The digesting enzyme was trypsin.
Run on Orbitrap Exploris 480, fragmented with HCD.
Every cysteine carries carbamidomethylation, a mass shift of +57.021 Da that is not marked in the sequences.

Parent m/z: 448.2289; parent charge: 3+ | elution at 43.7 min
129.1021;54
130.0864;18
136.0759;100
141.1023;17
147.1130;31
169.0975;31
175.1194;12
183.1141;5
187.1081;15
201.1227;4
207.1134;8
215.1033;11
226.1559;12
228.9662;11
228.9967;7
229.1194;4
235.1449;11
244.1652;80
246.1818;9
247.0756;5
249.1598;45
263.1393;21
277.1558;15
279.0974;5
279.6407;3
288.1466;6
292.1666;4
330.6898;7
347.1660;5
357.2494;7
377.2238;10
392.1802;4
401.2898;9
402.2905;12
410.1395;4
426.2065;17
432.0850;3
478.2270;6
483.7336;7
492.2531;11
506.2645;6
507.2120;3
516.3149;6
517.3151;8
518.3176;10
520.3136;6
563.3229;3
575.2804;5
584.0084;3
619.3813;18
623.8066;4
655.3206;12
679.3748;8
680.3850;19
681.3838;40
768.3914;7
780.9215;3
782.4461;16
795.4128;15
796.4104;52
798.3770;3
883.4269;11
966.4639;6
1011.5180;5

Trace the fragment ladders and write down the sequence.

For precursor m/z 448.2289 and charge 3+: neutral mass 1341.665 Da.

y series | from C-terminus | start H2O + H+ (19.018):
y1 147.1130: +128.0952 = K
y2 246.1818: +99.0688 = V
y3 377.2238: +131.0420 = M
y4 492.2531: +115.0293 = D
y5 655.3206: +163.0675 = Y
y6 768.3914: +113.0708 = L/I
y7 883.4269: +115.0355 = D
y8 1011.5180: +128.0911 = K
From the last y ion to the intact peptide (MH+): 331.15 = an unresolved gap

Series: b; read from: N-terminus; start: a proton (1.007):
b2 169.0975: +168.0902 = a gap that could be A + P
b? 575.2804: +406.1829 = an unresolved gap
b? 966.4639: +391.1835 = an unresolved gap
The gap from the last b ion to the whole peptide (MH+, less water) is 358.20, which corresponds to an unresolved gap

Between the cleavages of b 169.0975 and y 1011.5180, by the precursor mass: 163.06 = Y

From these steps alone: [168.0902]YKDLYDMVK. Leu and Ile weigh the same, so both are written L.

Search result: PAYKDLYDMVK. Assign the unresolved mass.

- PA: calculated 168.090, observed 168.0902
The whole peptide comes to 1341.664 Da, against 1341.665 measured.

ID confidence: 99%
Peak identities:
ion	m/z
y1-H2O	129.1021
y1-NH3	130.0864
Imm-Y	136.0759
a2	141.1023
y1	147.1130
b2	169.0975
y2	246.1818
b5²⁺	288.1466
y3	377.2238
internal DLY	392.1802
internal YDM	410.1395
b8²⁺	483.7336
y4	492.2531
y8²⁺	506.2645
internal DLYD	507.2120
b5	575.2804
y5	655.3206
y6	768.3914
y7	883.4269
b8	966.4639
y8	1011.5180